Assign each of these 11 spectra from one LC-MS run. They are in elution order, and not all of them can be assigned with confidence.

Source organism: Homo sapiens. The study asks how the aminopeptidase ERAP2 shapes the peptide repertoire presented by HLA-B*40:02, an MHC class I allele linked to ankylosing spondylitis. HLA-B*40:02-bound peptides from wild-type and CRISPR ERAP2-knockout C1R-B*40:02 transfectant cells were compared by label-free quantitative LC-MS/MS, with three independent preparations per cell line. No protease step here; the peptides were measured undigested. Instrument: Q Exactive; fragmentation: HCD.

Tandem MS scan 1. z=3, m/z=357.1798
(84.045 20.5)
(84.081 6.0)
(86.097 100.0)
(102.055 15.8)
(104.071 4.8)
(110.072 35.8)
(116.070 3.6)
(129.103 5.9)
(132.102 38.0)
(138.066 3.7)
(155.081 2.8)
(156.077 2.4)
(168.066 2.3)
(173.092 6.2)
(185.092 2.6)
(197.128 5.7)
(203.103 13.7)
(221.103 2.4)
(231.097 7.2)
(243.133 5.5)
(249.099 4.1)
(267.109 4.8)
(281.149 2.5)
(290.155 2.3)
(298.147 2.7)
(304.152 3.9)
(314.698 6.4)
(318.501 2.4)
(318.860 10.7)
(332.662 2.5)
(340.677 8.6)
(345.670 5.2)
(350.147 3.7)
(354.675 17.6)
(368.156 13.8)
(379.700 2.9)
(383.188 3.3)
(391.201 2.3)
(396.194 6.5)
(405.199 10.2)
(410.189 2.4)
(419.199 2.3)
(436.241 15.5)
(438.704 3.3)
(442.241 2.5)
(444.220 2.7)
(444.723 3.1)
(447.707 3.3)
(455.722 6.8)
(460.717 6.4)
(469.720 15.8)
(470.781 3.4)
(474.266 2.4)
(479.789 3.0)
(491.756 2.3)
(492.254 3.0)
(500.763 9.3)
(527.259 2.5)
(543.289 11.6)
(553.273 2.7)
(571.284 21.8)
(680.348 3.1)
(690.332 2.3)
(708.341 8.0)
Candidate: TEHPRSTEL (99%)
Peak identities: {"132.102": "y(1)", "231.097": "b(2)", "368.156": "b(3)", "708.341": "b(6)", "354.675": "b(6)++", "405.199": "b(7)++", "469.720": "b(8)++", "243.133": "y(2)-H2O", "350.147": "b(3)-H2O", "690.332": "b(6)-H2O", "345.670": "b(6)-H2O++", "396.194": "b(7)-H2O++", "460.717": "b(8)-H2O++", "203.103": "a(2)", "680.348": "a(6)", "249.099": "EH-H2O internal", "267.109": "EH internal", "442.241": "PRST internal", "571.284": "PRSTE internal", "84.045": "Imm-E-H2O", "86.097": "Imm-L/I", "102.055": "Imm-E", "110.072": "Imm-H"}

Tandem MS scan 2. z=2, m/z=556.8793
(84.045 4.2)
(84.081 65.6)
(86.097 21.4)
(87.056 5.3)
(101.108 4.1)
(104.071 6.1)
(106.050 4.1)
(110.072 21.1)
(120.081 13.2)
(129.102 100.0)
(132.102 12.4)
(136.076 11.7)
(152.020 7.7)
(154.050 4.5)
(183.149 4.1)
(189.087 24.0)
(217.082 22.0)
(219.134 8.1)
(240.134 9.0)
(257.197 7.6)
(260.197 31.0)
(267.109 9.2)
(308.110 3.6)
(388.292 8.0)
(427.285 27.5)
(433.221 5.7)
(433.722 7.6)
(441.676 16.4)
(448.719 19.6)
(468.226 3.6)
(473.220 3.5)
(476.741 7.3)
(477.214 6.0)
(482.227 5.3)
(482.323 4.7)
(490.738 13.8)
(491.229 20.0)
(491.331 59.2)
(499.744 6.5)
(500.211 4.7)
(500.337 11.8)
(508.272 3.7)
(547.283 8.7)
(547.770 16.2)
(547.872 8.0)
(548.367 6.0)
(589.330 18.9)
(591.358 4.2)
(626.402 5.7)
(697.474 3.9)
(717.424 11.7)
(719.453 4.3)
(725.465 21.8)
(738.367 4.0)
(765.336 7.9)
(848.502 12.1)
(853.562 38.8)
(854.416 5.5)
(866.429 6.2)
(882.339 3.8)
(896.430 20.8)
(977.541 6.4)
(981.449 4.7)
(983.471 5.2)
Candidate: RDIKIVKKL (95%)
Peak identities: {"132.102": "y(1)", "260.197": "y(2)", "388.292": "y(3)", "626.402": "b(5)", "725.465": "b(6)", "853.562": "b(7)", "427.285": "b(7)++", "491.331": "b(8)++", "482.323": "b(8)-H2O++", "697.474": "a(6)", "547.872": "precursor-H2O++", "548.367": "precursor-NH3++", "84.081": "Imm-K-NH3", "86.097": "Imm-L/I", "101.108": "Imm-K"}
Probable second peptide in the scan: HEEKVFRAV (2+, m/z 557.80): b(2) 267.109, y(5) 591.358, y(6) 719.453, y(7) 848.502, y(8) 977.541

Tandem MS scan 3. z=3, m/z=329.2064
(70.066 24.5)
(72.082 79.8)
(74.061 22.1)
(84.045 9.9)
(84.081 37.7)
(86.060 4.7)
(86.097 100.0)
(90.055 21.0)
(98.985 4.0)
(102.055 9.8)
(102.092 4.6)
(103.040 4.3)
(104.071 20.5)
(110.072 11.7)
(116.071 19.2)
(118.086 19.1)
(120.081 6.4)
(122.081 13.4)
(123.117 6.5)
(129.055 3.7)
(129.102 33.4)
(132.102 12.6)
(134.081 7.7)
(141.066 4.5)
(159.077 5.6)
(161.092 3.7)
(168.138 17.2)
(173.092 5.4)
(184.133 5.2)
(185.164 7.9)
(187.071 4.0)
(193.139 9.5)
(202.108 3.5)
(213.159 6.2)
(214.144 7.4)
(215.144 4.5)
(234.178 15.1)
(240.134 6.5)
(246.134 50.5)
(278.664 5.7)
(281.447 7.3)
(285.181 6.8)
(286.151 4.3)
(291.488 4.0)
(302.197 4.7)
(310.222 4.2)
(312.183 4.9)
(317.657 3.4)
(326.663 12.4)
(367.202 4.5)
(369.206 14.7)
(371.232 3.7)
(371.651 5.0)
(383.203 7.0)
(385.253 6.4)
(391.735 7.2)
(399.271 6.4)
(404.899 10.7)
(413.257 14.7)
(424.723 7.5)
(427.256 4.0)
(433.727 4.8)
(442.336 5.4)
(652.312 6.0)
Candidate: KEINKIVAA (80%); alternatively something unlisted (20%)
Peak identities: {"90.055": "y(1)", "161.092": "y(2)", "371.232": "b(3)", "413.257": "b(7)++", "240.134": "b(2)-H2O", "72.082": "Imm-V", "84.045": "Imm-E-H2O", "84.081": "Imm-K-NH3", "86.097": "Imm-L/I", "102.055": "Imm-E"}

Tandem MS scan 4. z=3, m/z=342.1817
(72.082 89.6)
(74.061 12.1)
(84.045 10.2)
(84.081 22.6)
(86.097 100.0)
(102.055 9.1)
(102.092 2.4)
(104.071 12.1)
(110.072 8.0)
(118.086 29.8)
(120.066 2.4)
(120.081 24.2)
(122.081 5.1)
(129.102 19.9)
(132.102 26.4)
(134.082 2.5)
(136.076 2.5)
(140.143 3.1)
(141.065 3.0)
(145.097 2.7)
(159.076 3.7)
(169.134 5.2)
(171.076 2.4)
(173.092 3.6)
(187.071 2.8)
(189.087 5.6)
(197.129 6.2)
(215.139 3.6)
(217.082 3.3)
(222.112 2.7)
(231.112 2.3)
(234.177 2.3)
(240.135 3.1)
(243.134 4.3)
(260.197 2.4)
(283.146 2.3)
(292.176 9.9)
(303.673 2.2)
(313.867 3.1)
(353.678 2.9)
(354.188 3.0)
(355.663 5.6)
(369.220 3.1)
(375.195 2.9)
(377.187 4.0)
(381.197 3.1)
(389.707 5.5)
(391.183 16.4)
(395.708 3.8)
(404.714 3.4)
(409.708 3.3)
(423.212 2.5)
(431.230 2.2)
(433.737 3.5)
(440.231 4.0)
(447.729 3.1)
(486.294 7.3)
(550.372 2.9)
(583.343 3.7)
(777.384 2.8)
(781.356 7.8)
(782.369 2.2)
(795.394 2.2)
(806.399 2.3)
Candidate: KEKDSFTAV (60%); alternatively something unlisted (40%)
Peak identities: {"118.086": "y(1)", "375.195": "y(7)-H2O++", "240.135": "b(2)-H2O", "369.220": "b(3)-NH3", "409.708": "b(7)-H2O++", "72.082": "Imm-V", "74.061": "Imm-T", "84.045": "Imm-E-H2O", "84.081": "Imm-K-NH3", "102.055": "Imm-E", "120.081": "Imm-F"}

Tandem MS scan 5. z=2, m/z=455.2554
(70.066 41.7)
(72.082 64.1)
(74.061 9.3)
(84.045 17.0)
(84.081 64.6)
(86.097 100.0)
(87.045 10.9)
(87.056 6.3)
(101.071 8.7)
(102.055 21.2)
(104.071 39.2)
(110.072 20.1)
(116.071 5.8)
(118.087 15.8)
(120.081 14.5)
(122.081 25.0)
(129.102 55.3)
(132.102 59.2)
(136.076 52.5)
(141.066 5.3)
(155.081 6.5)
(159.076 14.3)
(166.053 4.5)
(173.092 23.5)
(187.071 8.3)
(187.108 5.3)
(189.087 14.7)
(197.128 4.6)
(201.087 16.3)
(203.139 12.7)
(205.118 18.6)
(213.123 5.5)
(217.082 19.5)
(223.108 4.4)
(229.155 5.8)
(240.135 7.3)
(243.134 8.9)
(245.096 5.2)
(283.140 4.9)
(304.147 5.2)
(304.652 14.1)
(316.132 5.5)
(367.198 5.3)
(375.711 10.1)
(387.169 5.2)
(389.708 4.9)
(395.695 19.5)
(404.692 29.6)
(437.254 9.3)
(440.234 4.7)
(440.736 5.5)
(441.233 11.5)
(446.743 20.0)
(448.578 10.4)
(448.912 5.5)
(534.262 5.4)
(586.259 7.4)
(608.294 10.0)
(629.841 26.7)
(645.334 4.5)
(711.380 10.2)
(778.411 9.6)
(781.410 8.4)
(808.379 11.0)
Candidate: KEKFSSAL (90%)
Peak identities: {"132.102": "y(1)", "203.139": "y(2)", "781.410": "y(7)", "778.411": "b(7)", "389.708": "b(7)++", "240.135": "b(2)-H2O", "446.743": "precursor-NH3++", "84.045": "Imm-E-H2O", "84.081": "Imm-K-NH3", "86.097": "Imm-L/I", "102.055": "Imm-E", "120.081": "Imm-F"}

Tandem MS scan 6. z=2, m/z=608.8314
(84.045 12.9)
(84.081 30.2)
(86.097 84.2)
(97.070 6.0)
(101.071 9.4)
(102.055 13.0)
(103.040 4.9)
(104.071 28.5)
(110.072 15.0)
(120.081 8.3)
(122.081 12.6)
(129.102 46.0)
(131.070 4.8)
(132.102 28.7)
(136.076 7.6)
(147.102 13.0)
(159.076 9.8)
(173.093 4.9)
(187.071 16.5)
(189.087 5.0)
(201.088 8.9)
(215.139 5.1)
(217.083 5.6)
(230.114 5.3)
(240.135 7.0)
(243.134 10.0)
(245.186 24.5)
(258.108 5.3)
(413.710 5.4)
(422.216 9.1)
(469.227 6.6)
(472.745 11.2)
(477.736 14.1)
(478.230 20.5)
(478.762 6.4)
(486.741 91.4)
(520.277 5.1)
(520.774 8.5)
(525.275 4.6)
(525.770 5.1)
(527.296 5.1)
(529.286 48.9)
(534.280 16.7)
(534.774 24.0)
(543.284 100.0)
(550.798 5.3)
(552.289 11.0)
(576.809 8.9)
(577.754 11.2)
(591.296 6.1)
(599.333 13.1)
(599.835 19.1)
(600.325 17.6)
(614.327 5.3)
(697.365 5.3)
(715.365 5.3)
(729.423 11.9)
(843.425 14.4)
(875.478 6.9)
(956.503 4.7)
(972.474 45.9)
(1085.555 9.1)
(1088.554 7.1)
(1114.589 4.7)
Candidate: KEREATQELI (99%)
Peak identities: {"132.102": "y(1)", "245.186": "y(2)", "1088.554": "y(9)", "543.284": "b(4)", "614.327": "b(5)", "715.365": "b(6)", "843.425": "b(7)", "422.216": "b(7)++", "972.474": "b(8)", "486.741": "b(8)++", "1085.555": "b(9)", "240.135": "b(2)-H2O", "525.275": "b(4)-H2O", "697.365": "b(6)-H2O", "413.710": "b(7)-NH3++", "477.736": "b(8)-H2O++", "478.230": "b(8)-NH3++", "534.280": "b(9)-H2O++", "534.774": "b(9)-NH3++", "599.835": "precursor-H2O++", "600.325": "precursor-NH3++", "173.093": "AT internal", "201.088": "EA internal", "215.139": "EL-CO internal", "230.114": "TQ internal", "243.134": "EL internal", "258.108": "QE internal", "84.045": "Imm-E-H2O", "84.081": "Imm-K-NH3", "86.097": "Imm-L/I", "101.071": "Imm-Q", "102.055": "Imm-E"}

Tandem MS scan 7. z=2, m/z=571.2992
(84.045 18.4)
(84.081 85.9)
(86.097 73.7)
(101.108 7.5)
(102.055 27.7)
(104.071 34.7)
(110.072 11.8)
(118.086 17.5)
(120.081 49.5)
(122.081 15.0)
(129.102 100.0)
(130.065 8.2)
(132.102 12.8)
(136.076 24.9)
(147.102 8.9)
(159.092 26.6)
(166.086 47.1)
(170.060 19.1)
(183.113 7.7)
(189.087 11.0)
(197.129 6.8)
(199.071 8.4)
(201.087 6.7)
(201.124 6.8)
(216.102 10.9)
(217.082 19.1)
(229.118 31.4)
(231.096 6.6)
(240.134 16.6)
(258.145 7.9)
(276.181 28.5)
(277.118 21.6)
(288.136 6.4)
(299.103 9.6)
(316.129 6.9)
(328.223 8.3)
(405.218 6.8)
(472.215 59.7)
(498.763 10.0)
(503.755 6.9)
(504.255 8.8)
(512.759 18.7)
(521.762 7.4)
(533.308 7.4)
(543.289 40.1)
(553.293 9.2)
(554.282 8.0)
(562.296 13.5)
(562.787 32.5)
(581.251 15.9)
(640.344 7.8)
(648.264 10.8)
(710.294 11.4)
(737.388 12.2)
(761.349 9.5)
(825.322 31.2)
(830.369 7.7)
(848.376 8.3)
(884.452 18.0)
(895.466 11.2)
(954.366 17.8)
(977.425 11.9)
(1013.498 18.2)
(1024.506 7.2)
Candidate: KEFKGFGTEV (99%)
Peak identities: {"118.086": "y(1)", "884.452": "y(8)", "1013.498": "y(9)", "258.145": "b(2)", "405.218": "b(3)", "533.308": "b(4)", "895.466": "b(8)", "1024.506": "b(9)", "512.759": "b(9)++", "229.118": "y(2)-H2O", "240.134": "b(2)-H2O", "503.755": "b(9)-H2O++", "101.108": "a(1)", "562.296": "precursor-H2O++", "562.787": "precursor-NH3++", "84.045": "Imm-E-H2O", "84.081": "Imm-K-NH3", "102.055": "Imm-E", "120.081": "Imm-F", "504.255": "b(9)-H2O++ isotope"}

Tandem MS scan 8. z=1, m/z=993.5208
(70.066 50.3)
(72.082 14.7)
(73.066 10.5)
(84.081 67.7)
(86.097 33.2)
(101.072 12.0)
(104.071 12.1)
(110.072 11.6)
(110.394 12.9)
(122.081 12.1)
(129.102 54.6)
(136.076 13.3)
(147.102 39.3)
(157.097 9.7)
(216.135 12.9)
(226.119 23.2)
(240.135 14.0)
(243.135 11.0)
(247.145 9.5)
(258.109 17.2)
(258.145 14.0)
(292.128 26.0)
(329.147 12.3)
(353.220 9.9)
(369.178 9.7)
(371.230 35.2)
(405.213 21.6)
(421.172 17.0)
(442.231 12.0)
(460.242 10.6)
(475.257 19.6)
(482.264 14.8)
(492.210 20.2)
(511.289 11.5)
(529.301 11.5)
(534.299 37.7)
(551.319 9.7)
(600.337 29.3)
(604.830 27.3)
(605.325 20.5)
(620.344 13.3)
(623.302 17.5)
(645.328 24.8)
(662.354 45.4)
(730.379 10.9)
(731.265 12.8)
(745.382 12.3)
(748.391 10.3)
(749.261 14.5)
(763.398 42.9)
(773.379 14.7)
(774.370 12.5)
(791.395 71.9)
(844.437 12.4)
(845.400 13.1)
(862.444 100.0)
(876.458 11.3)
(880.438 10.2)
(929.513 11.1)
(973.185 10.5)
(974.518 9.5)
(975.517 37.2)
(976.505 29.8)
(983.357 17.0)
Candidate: KEIYQEAL (99%)
Peak identities: {"460.242": "y(4)", "623.302": "y(5)", "258.145": "b(2)", "371.230": "b(3)", "534.299": "b(4)", "662.354": "b(5)", "791.395": "b(6)", "442.231": "y(4)-H2O", "645.328": "b(5)-NH3", "773.379": "b(6)-H2O", "774.370": "b(6)-NH3", "845.400": "b(7)-NH3", "763.398": "a(6)", "975.517": "precursor-H2O", "976.505": "precursor-NH3", "329.147": "QEA internal", "405.213": "IYQ internal", "421.172": "YQE internal", "492.210": "YQEA internal", "84.081": "Imm-K-NH3", "86.097": "Imm-L/I", "101.072": "Imm-Q", "136.076": "Imm-Y"}

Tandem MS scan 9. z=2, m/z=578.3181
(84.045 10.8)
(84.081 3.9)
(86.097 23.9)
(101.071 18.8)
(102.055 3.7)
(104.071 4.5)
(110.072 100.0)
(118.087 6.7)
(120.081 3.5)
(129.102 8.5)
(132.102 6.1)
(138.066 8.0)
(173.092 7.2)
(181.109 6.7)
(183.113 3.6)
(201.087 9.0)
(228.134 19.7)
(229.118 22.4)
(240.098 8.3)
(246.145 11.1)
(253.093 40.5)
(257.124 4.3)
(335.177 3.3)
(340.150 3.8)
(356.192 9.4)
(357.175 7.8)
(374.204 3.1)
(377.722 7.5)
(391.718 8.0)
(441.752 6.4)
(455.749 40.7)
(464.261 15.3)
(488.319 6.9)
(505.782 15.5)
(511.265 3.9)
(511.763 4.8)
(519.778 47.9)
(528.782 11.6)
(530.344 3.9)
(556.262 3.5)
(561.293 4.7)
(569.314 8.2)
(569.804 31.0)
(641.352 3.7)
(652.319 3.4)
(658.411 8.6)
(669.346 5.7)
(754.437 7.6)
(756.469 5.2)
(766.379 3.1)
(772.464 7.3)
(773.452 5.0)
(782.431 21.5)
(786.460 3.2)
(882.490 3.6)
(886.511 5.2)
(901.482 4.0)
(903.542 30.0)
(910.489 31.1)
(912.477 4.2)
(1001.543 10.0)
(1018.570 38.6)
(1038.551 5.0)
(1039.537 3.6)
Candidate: HDFRLIQQV (99%)
Peak identities: {"118.087": "y(1)", "246.145": "y(2)", "374.204": "y(3)", "756.469": "y(6)", "903.542": "y(7)", "1018.570": "y(8)", "253.093": "b(2)", "556.262": "b(4)", "669.346": "b(5)", "335.177": "b(5)++", "782.431": "b(6)", "391.718": "b(6)++", "910.489": "b(7)", "455.749": "b(7)++", "1038.551": "b(8)", "519.778": "b(8)++", "228.134": "y(2)-H2O", "229.118": "y(2)-NH3", "356.192": "y(3)-H2O", "357.175": "y(3)-NH3", "886.511": "y(7)-NH3", "1001.543": "y(8)-NH3", "652.319": "b(5)-NH3", "511.265": "b(8)-NH3++", "641.352": "a(5)", "754.437": "a(6)", "882.490": "a(7)", "569.314": "precursor-H2O++", "569.804": "precursor-NH3++", "257.124": "QQ internal", "530.344": "FRLI internal", "84.045": "Imm-Q-NH3", "86.097": "Imm-L/I", "101.071": "Imm-Q", "110.072": "Imm-H", "120.081": "Imm-F", "511.763": "b(8)-NH3++ isotope"}

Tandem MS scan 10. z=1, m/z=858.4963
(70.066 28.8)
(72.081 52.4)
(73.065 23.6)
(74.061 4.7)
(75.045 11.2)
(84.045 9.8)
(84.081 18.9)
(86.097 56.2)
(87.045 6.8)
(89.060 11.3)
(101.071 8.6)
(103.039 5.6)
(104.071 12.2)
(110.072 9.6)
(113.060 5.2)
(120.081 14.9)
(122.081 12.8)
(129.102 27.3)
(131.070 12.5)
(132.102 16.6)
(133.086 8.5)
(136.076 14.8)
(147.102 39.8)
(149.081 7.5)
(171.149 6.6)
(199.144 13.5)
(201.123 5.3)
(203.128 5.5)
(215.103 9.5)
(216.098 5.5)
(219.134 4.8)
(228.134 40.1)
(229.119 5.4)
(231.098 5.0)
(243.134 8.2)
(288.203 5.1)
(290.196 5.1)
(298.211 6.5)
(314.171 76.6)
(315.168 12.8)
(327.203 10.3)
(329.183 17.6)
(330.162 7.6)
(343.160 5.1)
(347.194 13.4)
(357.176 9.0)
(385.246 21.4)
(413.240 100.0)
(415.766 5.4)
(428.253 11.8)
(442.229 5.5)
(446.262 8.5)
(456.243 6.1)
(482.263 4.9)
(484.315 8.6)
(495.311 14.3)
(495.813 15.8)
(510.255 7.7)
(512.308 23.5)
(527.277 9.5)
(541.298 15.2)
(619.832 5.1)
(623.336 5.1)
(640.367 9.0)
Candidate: VDVVVQSL (99%)
Peak identities: {"132.102": "y(1)", "219.134": "y(2)", "347.194": "y(3)", "446.262": "y(4)", "215.103": "b(2)", "314.171": "b(3)", "413.240": "b(4)", "512.308": "b(5)", "640.367": "b(6)", "201.123": "y(2)-H2O", "329.183": "y(3)-H2O", "428.253": "y(4)-H2O", "623.336": "b(6)-NH3", "385.246": "a(4)", "484.315": "a(5)", "298.211": "VVV internal", "315.168": "VQS internal", "327.203": "VVQ internal", "72.081": "Imm-V", "84.045": "Imm-Q-NH3", "86.097": "Imm-L/I", "101.071": "Imm-Q"}

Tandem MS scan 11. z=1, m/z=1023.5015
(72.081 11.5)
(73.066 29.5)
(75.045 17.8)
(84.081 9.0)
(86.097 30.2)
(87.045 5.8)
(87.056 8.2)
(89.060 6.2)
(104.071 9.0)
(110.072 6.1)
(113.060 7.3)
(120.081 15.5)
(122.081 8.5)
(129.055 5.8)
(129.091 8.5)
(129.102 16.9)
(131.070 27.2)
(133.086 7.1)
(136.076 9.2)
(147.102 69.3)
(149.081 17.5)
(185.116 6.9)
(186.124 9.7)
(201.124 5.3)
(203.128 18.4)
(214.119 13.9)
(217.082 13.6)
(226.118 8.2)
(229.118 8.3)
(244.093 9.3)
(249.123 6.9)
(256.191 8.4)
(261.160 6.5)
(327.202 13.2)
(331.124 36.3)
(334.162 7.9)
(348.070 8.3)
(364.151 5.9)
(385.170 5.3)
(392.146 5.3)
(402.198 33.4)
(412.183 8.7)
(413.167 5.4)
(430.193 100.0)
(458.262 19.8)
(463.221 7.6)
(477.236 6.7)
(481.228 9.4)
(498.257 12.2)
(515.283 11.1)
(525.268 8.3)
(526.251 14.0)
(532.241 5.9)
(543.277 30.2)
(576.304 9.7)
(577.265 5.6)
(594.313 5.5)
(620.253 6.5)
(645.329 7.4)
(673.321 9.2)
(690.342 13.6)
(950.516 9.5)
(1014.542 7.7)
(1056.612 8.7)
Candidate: SENVIFTDV (99%)
Peak identities: {"334.162": "y(3)", "481.228": "y(4)", "594.313": "y(5)", "217.082": "b(2)", "331.124": "b(3)", "430.193": "b(4)", "543.277": "b(5)", "690.342": "b(6)", "463.221": "y(4)-H2O", "576.304": "y(5)-H2O", "412.183": "b(4)-H2O", "413.167": "b(4)-NH3", "525.268": "b(5)-H2O", "526.251": "b(5)-NH3", "673.321": "b(6)-NH3", "402.198": "a(4)", "515.283": "a(5)", "327.202": "NVI internal", "364.151": "FTD internal", "477.236": "IFTD internal", "72.081": "Imm-V", "86.097": "Imm-L/I", "87.056": "Imm-N", "120.081": "Imm-F"}